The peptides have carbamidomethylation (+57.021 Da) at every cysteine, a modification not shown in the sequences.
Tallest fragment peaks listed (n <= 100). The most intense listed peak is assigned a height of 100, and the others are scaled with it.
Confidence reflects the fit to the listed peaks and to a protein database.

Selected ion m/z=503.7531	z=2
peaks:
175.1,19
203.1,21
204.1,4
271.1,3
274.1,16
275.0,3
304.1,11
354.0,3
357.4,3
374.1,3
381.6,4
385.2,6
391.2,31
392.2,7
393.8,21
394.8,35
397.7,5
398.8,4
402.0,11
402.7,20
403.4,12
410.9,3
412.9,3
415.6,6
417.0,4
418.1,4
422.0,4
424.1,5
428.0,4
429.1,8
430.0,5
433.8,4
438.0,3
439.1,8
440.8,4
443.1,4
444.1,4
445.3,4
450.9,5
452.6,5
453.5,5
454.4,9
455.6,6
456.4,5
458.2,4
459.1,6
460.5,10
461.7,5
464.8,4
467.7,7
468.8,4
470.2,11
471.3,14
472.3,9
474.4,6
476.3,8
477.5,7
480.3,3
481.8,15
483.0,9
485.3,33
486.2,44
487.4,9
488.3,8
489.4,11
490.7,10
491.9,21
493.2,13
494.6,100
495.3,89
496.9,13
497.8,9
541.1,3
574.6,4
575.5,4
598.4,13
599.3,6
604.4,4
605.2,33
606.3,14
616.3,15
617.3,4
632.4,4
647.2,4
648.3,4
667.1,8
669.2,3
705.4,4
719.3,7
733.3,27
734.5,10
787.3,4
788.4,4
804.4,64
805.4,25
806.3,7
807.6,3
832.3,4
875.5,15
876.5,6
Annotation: 304.1 -> y2, 391.2 -> y3, 605.2 -> y5, 733.3 -> y6, 804.4 -> y7, 402.7 -> y7++, 875.5 -> y8, 203.1 -> b2, 274.1 -> b3, 402.0 -> b4, 616.3 -> b6, 832.3 -> b8, 787.3 -> y7-NH3, 485.3 -> b5-H2O, 486.2 -> b5-NH3, 175.1 -> y1 or a2, 494.6 -> precursor-H2O++, 392.2 -> y3 13C, 606.3 -> y5 13C, 617.3 -> b6 13C, 734.5 -> y6 13C, 805.4 -> y7 13C, 876.5 -> y8 13C
Ranking:
1. MAAQTLSER (99%)
Formula: C40H71N13O15S | Intensity explained: 47% | Bonds covered: 7 of 8 | Taxon: Chlamydomonas reinhardtii | Order not fixed by the main ion series: T5-L6

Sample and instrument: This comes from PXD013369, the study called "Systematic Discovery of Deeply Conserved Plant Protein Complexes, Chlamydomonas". This one is from Chlamydomonas reinhardtii. The sample: run type: fraction series; strain: UTEX 2337 (cell wall-less); material: whole cells; extract: nuclear extract (CelLytic PN kit); method: size exclusion fractionation (BioSep-SEC-s4000), Orbitrap Fusion; fraction: 14. The peptides result from digestion with trypsin. MS2 resolution: low (0.5 m/z tolerance).